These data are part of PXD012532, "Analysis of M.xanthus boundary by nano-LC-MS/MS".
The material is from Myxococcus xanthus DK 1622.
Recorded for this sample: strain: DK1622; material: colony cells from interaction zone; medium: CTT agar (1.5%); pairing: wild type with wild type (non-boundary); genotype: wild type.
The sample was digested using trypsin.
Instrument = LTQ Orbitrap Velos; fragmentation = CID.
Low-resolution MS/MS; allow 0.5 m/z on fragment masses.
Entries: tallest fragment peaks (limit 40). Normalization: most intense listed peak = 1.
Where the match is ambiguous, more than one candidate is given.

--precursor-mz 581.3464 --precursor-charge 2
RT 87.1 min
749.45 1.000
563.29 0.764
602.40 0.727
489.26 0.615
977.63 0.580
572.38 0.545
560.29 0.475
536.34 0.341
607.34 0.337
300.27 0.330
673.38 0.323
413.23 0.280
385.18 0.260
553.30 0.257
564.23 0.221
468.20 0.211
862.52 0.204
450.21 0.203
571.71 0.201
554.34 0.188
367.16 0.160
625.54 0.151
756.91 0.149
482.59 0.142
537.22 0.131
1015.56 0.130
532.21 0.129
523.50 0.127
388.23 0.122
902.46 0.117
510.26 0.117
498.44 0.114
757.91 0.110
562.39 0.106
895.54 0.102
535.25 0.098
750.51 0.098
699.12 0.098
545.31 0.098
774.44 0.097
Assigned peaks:
| m/z | ion |
|---|---|
| 749.45 | y6 |
| 602.40 | y5 |
| 489.26 | y4 |
| 977.63 | y8 |
| 572.38 | precursor-18^2 |
| 560.29 | b5 |
| 300.27 | b3 |
| 673.38 | b6 |
| 413.23 | b4 |
| 385.18 | a4 |
| 862.52 | y7 |
| 1015.56 | b9 |
| 388.23 | y3 |
| 902.46 | b8 |
| 750.51 | y6 13C |
| 774.44 | b7 |
Peptide matches:
- LADLFLTQLK (confidence 60%)
- LADLFLTQIK (confidence 35%)
Neutral mass: 1160.678 Da